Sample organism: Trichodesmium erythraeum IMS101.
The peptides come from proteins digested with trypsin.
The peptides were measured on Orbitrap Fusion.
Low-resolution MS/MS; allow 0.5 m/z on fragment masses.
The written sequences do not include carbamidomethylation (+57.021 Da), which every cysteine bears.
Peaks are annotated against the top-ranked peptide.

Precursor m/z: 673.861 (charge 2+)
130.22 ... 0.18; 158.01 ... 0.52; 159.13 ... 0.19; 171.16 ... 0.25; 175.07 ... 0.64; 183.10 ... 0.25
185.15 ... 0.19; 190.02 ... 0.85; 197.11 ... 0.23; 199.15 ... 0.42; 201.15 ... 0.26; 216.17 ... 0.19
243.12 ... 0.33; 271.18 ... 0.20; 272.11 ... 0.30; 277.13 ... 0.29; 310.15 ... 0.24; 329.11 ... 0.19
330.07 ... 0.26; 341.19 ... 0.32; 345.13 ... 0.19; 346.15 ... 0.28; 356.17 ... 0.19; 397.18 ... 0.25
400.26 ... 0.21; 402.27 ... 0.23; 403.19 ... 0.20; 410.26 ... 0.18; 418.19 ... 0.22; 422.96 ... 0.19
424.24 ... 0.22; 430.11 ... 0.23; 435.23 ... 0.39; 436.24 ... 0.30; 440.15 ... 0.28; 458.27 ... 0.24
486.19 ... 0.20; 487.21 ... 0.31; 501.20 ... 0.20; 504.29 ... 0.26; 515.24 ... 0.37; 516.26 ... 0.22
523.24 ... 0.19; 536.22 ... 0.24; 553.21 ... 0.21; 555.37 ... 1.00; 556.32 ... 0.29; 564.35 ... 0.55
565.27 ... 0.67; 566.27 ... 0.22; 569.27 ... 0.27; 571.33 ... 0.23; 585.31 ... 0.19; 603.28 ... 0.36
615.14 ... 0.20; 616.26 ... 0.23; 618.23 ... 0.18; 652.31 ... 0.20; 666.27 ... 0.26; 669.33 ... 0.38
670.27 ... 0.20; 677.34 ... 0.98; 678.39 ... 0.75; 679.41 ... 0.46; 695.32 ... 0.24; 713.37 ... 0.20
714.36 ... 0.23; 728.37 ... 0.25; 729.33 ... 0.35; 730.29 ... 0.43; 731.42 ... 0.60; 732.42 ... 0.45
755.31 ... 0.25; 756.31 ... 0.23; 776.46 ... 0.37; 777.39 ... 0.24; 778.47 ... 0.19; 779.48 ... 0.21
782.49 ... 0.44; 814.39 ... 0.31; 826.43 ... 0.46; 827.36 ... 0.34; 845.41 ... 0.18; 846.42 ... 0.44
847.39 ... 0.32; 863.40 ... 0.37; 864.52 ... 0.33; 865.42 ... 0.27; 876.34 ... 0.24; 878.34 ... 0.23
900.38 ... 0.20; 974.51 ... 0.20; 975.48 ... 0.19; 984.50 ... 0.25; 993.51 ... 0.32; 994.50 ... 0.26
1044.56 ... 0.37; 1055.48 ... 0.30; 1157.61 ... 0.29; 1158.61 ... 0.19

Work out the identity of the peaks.
  555.37 y5
  190.02 b1
  565.27 b4
  175.07 y1
  782.49 y7
  669.33 y6
  1044.56 y9
  1157.61 y10
  556.32 y5 iso1
  984.50 b8-H2O
  458.27 y4
  566.27 b4 iso1
  418.19 b3
  974.51 a8
  670.27 y6 iso1
  345.13 y3
  1158.61 y10 iso1

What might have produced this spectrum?
(+42.01)-M(+15.99)LDFLNPILGR, firm

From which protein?
Glutaredoxin (Tery_4078, Q10XD7), residues 1 to 11.

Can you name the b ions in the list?
b1, b3 and b4.

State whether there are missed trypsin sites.
There are none.

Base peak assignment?
The ion at m/z 555.37 is y5, corresponding to the last 5 residues (PILGR), charge 1+.